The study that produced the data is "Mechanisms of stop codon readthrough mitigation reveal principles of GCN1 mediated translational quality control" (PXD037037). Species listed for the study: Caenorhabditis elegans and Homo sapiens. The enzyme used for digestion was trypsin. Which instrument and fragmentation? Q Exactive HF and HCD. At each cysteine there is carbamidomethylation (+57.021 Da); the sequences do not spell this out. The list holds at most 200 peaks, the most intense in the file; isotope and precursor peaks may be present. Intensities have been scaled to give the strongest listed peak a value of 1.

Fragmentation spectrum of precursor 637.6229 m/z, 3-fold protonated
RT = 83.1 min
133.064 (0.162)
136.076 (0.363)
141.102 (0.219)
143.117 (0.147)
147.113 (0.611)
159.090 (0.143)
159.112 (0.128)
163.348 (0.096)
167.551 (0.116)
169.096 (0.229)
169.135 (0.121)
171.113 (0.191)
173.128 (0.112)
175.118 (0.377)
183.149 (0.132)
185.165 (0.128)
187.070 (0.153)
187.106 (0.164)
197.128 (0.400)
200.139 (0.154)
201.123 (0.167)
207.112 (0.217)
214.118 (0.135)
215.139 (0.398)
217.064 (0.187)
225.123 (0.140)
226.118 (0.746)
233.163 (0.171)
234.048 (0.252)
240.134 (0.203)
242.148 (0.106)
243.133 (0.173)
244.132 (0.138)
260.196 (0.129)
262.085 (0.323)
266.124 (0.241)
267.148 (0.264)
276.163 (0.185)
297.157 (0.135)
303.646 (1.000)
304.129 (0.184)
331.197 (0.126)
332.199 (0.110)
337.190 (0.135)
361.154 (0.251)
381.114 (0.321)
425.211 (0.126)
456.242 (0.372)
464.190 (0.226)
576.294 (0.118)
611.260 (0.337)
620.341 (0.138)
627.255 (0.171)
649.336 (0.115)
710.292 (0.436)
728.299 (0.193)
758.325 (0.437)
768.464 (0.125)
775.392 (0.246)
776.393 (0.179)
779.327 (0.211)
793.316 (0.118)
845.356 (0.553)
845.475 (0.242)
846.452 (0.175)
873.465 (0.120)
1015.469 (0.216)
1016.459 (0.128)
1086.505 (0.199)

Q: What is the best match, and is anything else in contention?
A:
1) HQETMTPAGLSFFQ[+0.9840]CR - 0.99

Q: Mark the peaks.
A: 226.118 int. PAG, 845.356 y6, 758.325 y5, 710.292 b6-H2O, 175.118 y1, 611.260 y4, 266.124 b2, 464.190 y3, 1015.469 y8, 1086.505 y9, 728.299 b6, 627.255 b5, 242.148 int. AGL

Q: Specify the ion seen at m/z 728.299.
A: m/z 728.299 = b6; the first 6 residues (HQETMT), charge 1+.

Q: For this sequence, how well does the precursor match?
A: That is an error of +0.9 ppm, since the calculated m/z is 637.6223.

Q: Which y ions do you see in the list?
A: y1, y3, y4, y5, y6, y8 and y9.

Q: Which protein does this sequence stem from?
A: Large ribosomal subunit protein mL38 (MRPL38, Q96DV4, Homo sapiens), residues 307 to 322.